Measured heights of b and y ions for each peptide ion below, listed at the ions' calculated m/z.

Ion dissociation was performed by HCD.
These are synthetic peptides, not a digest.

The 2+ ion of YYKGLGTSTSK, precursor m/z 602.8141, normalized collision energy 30
• 147.11 — 48 (y1)
• 234.14 — 28 (y2)
• 335.19 — 10 (y3)
• 422.22 — 20 (y4)
• 455.23 — 24 (b3)
• 523.27 — 14 (y5)
• 580.29 — 63 (y6)
• 625.33 — 13 (b5)
• 693.38 — 24 (y7)
• 750.40 — 100 (y8)
• 783.40 — 8 (b7)
• 870.44 — 5 (b8)
• 971.48 — 9 (b9)
• 1058.52 — 22 (b10)

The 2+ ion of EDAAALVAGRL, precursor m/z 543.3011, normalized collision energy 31
• 132.10 — 18 (y1)
• 245.08 — 16 (b2)
• 316.11 — 32 (b3)
• 345.22 — 18 (y3)
• 387.15 — 16 (b4)
• 416.26 — 55 (y4)
• 515.33 — 100 (y5)
• 628.41 — 71 (y6)
• 699.45 — 87 (y7)
• 770.49 — 41 (y8)
• 841.53 — 32 (y9)

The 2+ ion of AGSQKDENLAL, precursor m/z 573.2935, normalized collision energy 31
• 129.07 — 5 (b2)
• 132.10 — 37 (y1)
• 203.14 — 56 (y2)
• 216.10 — 7 (b3)
• 344.16 — 5 (b4)
• 415.69 — 39 (b8^2)
• 472.23 — 27 (b9^2)
• 507.75 — 4 (b10^2)
• 587.28 — 4 (b6)
• 716.32 — 9 (b7)
• 802.43 — 3 (y7)
• 830.36 — 100 (b8)
• 943.45 — 33 (b9)
• 1014.49 — 8 (b10)

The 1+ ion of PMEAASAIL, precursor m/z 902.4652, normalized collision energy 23
• 229.10 — 2 (b2)
• 358.14 — 15 (b3)
• 429.18 — 22 (b4)
• 500.22 — 30 (b5)
• 587.25 — 22 (b6)
• 658.29 — 75 (b7)
• 771.37 — 100 (b8)

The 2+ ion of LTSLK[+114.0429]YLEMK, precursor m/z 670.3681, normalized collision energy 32
• 147.11 — 36 (y1)
• 215.14 — 34 (b2)
• 278.15 — 49 (y2)
• 407.20 — 25 (y3)
• 519.79 — 15 (y7^2)
• 520.28 — 38 (y4)
• 563.30 — 18 (y8^2)
• 613.83 — 12 (y9^2)
• 683.34 — 78 (y5)
• 925.48 — 89 (y6)
• 1038.57 — 38 (y7)
• 1125.60 — 100 (y8)
• 1226.64 — 24 (y9)

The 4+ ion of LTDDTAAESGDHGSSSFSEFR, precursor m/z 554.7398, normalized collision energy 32
• 175.12 — 19 (y1)
• 215.14 — 21 (b2)
• 226.12 — 5 (y3^2)
• 269.63 — 6 (y4^2)
• 322.19 — 52 (y2)
• 330.17 — 4 (b3)
• 343.17 — 3 (y5^2)
• 445.19 — 3 (b4)
• 451.23 — 27 (y3)
• 538.26 — 100 (y4)
• 570.76 — 14 (y10^2)
• 617.28 — 2 (b6)
• 656.78 — 9 (y12^2)
• 685.33 — 17 (y5)
• 700.30 — 55 (y13^2)
• 764.82 — 22 (y14^2)
• 772.36 — 6 (y6)
• 800.34 — 21 (y15^2)
• 835.86 — 3 (y16^2)
• 859.39 — 8 (y7)
• 886.38 — 2 (y17^2)
• 946.43 — 7 (y8)
• 1003.45 — 15 (y9)
• 1140.51 — 2 (y10)

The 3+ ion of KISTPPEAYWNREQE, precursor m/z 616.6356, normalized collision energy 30
• 148.06 — 52 (y1)
• 242.19 — 5 (b2)
• 264.16 — 7 (b5^2)
• 276.12 — 9 (y2)
• 312.69 — 8 (b6^2)
• 329.22 — 4 (b3)
• 377.21 — 9 (b7^2)
• 405.16 — 4 (y3)
• 412.73 — 10 (b8^2)
• 430.27 — 25 (b4)
• 431.20 — 13 (y6^2)
• 494.26 — 5 (b9^2)
• 512.73 — 10 (y7^2)
• 527.32 — 24 (b5)
• 561.26 — 16 (y4)
• 587.30 — 3 (b10^2)
• 661.29 — 4 (y10^2)
• 675.31 — 79 (y5)
• 709.82 — 13 (y11^2)
• 722.37 — 7 (b12^2)
• 753.41 — 41 (b7)
• 786.89 — 14 (b13^2)
• 824.45 — 59 (b8)
• 850.92 — 14 (b14^2)
• 861.38 — 100 (y6)
• 987.51 — 29 (b9)
• 1024.45 — 23 (y7)
• 1095.49 — 13 (y8)
• 1224.53 — 2 (y9)
• 1321.58 — 2 (y10)

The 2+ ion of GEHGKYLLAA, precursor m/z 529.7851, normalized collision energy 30
• 161.09 — 67 (y2)
• 187.07 — 6 (b2)
• 274.18 — 13 (y3)
• 324.13 — 31 (b3)
• 336.66 — 2 (b6^2)
• 381.15 — 6 (b4)
• 387.26 — 1 (y4)
• 393.20 — 27 (b7^2)
• 436.75 — 100 (y8^2)
• 449.74 — 69 (b8^2)
• 485.26 — 69 (b9^2)
• 501.27 — 7 (y9^2)
• 509.25 — 9 (b5)
• 672.31 — 14 (b6)
• 678.42 — 2 (y6)
• 735.44 — 24 (y7)
• 785.39 — 49 (b7)
• 872.50 — 9 (y8)
• 898.48 — 48 (b8)
• 969.52 — 5 (b9)

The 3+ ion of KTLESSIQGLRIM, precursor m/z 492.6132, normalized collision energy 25
• 150.06 — 7 (y1)
• 263.14 — 4 (y2)
• 295.18 — 4 (y5^2)
• 323.67 — 2 (b6^2)
• 343.23 — 2 (b3)
• 359.21 — 26 (y6^2)
• 380.22 — 6 (b7^2)
• 415.75 — 5 (y7^2)
• 419.24 — 8 (y3)
• 444.25 — 6 (b8^2)
• 472.28 — 4 (b4)
• 472.76 — 3 (b9^2)
• 532.33 — 9 (y4)
• 559.31 — 4 (b5)
• 589.35 — 100 (y5)
• 607.35 — 7 (b11^2)
• 646.34 — 67 (b6)
• 663.89 — 6 (b12^2)
• 717.41 — 59 (y6)
• 759.42 — 35 (b7)
• 887.48 — 2 (b8)
• 944.50 — 1 (b9)

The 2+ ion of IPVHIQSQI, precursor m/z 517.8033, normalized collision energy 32
• 132.10 — 49 (y1)
• 211.14 — 16 (b2)
• 260.16 — 9 (y2)
• 344.71 — 21 (b6^2)
• 347.19 — 8 (y3)
• 388.23 — 15 (b7^2)
• 447.27 — 100 (b4)
• 452.26 — 7 (b8^2)
• 475.25 — 4 (y4)
• 560.36 — 45 (b5)
• 688.41 — 54 (b6)
• 725.39 — 8 (y6)
• 775.45 — 32 (b7)
• 824.46 — 7 (y7)
• 903.50 — 34 (b8)
• 921.52 — 33 (y8)

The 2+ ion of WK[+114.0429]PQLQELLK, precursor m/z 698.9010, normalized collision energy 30
• 147.11 — 4 (y1)
• 260.20 — 1 (y2)
• 373.28 — 1 (y3)
• 429.22 — 19 (b2)
• 484.79 — 3 (y8^2)
• 502.32 — 2 (y4)
• 512.76 — 1 (b7^2)
• 605.86 — 7 (y9^2)
• 630.38 — 2 (y5)
• 743.47 — 3 (y6)
• 871.52 — 2 (y7)
• 968.58 — 100 (y8)
• 1137.61 — 2 (b8)

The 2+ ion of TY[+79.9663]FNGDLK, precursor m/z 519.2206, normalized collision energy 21
• 147.11 — 27 (y1)
• 260.20 — 79 (y2)
• 345.08 — 95 (b2)
• 375.22 — 2 (y3)
• 432.25 — 12 (y4)
• 492.15 — 14 (b3)
• 546.29 — 20 (y5)
• 606.20 — 7 (b4)
• 663.22 — 1 (b5)
• 693.36 — 100 (y6)
• 778.24 — 50 (b6)
• 891.33 — 2 (b7)
• 936.39 — 21 (y7)

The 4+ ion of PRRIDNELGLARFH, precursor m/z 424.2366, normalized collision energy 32
• 156.08 — 100 (y1)
• 205.63 — 4 (b3^2)
• 254.16 — 2 (b2)
• 262.18 — 2 (b4^2)
• 265.65 — 6 (y4^2)
• 294.49 — 2 (b7^3)
• 303.15 — 10 (y2)
• 319.69 — 59 (b5^2)
• 322.19 — 13 (y5^2)
• 350.70 — 12 (y6^2)
• 376.71 — 35 (b6^2)
• 407.24 — 6 (y7^2)
• 441.23 — 90 (b7^2)
• 459.25 — 12 (y3)
• 464.60 — 44 (b12^3)
• 497.78 — 11 (b8^2)
• 513.62 — 7 (b13^3)
• 526.29 — 72 (b9^2)
• 528.78 — 3 (y9^2)
• 530.28 — 52 (y4)
• 582.83 — 11 (b10^2)
• 618.35 — 5 (b11^2)
• 638.37 — 2 (b5)
• 643.37 — 11 (y5)
• 700.39 — 33 (y6)
• 813.47 — 5 (y7)

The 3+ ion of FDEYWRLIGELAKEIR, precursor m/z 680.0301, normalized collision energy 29
• 175.12 — 8 (y1)
• 263.10 — 52 (b2)
• 273.17 — 7 (y4^2)
• 288.20 — 55 (y2)
• 308.69 — 9 (y5^2)
• 365.23 — 28 (y6^2)
• 392.15 — 13 (b3)
• 417.25 — 11 (y3)
• 449.20 — 7 (b6^2)
• 458.27 — 25 (y8^2)
• 505.74 — 12 (b7^2)
• 514.81 — 11 (y9^2)
• 545.34 — 24 (y4)
• 616.38 — 48 (y5)
• 649.40 — 13 (y11^2)
• 729.46 — 11 (y6)
• 742.44 — 36 (y12^2)
• 823.97 — 69 (y13^2)
• 875.94 — 15 (b14^2)
• 888.49 — 83 (y14^2)
• 915.53 — 70 (y8)
• 946.01 — 100 (y15^2)
• 1010.47 — 14 (b7)
• 1123.56 — 11 (b8)
• 1180.58 — 8 (b9)
• 1309.62 — 32 (b10)